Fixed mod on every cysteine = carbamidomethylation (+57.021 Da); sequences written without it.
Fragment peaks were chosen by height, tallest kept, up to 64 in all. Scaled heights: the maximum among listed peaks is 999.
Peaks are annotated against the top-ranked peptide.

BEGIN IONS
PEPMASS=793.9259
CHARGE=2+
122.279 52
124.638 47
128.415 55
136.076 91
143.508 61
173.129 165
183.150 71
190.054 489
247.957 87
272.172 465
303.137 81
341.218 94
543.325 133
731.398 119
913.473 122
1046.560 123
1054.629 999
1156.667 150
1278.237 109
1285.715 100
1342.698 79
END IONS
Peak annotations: y10 = 1054.629, b1 = 190.054, y5 = 543.325, y7 = 731.398, b2 = 303.137
Top candidate: (+42.01)-M(+15.99)IETPIISTPGLTR
Posterior probability: 90%
Modifications: acetylation on the N-terminus and oxidation on M1 | Mass error: -0.8 ppm | Explained intensity: 49% | Backbone bonds with an ion: 5 of 13 | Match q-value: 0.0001 | Protein: Condensin complex subunit 2 (LOC113498139, A0A7E5VZX5) | Order not shown by the fragments: E3-T4, P5-I7, S8-T9, P10-R14

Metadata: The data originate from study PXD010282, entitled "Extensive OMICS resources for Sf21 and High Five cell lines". Organisms in this study: Spodoptera frugiperda and Trichoplusia ni. Digestion was done with trypsin. Fragments with a clear isotope pattern were recalculated as singly charged ions.